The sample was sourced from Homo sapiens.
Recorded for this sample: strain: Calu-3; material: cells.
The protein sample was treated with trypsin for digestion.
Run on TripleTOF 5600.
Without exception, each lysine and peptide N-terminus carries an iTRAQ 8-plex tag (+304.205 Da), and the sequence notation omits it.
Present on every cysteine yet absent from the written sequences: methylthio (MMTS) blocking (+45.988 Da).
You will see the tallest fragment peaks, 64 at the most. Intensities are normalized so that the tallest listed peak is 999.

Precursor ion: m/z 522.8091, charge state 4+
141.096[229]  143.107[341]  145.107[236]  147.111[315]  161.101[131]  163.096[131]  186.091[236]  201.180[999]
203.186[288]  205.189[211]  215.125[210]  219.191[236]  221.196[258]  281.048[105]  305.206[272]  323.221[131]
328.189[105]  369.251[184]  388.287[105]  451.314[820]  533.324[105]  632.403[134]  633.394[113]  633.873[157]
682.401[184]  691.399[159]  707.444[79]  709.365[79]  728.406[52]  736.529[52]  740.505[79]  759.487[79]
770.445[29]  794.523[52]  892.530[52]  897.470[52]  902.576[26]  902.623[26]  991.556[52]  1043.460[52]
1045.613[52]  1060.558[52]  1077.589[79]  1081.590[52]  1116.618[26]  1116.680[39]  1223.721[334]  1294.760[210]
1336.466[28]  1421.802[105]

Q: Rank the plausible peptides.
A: {"KGPSSTGASGQAK": "near certain"}

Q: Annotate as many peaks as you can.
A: y1 451.314, y4 707.444, b2 794.523, b5^2 533.324, b7 1223.721, b8 1294.760, b9^2 691.399, y3-H2O 632.403, y3-NH3 633.394, b9-H2O^2 682.401, b10-NH3 1421.802